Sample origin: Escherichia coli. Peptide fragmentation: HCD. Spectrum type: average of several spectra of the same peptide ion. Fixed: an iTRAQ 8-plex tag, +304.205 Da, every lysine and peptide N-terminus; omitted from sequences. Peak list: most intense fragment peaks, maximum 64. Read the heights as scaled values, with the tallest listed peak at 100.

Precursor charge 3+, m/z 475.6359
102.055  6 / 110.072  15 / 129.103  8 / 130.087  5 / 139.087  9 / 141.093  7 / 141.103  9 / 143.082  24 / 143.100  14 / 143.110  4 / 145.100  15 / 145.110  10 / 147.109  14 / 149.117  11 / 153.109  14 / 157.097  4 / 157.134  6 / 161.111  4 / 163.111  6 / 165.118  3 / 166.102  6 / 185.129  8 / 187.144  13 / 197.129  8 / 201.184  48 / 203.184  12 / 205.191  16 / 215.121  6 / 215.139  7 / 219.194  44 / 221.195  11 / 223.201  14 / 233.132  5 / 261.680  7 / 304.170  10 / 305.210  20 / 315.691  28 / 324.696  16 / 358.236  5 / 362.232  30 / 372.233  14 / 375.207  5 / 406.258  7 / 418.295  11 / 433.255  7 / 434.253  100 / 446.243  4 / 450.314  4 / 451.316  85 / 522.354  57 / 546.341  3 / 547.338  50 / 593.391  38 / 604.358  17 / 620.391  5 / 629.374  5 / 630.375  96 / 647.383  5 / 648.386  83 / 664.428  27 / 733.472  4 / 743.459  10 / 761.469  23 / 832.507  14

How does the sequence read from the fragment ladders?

The precursor sits at m/z 475.6359 with charge 3+, so the neutral mass is 1423.886 Da.

y series | from C-terminus | start H2O + H+ (19.018):
y1 451.316: +432.298 = K(+304.21)
y2 522.354: +71.038 = A
y3 593.391: +71.037 = A
y4 664.428: +71.037 = A
From the final y ion to the whole peptide (MH+): 760.47 = an unread stretch

b series (read from the N-terminus; start 1.007, a proton):
b1 434.253: +433.246 = E with the terminal +304.21
b2 547.338: +113.085 = L/I
b3 648.386: +101.048 = T
b4 761.469: +113.083 = L/I
b5 832.507: +71.038 = A
MH+ minus water minus the last b ion: 574.38 = an unread stretch

Spectrum assigned to EITIAAAK (calc. 1423.886 Da). The mass differences alone cannot distinguish L from I.

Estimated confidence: confident
Assigned peaks: 451.316 = y_1; 522.354 = y_2; 261.680 = y_2 2+; 593.391 = y_3; 664.428 = y_4; 434.253 = b_1; 547.338 = b_2; 648.386 = b_3; 761.469 = b_4; 832.507 = b_5; 630.375 = b_3-H2O; 743.459 = b_4-H2O; 406.258 = a_1; 620.391 = a_3; 733.472 = a_4; 143.082 = int AA; 157.134 = int IA-CO; 185.129 = int IA; 187.144 = int IT-CO; 197.129 = int IT-H2O; 215.139 = int IT; 102.055 = immonium E; 305.210 = tag ion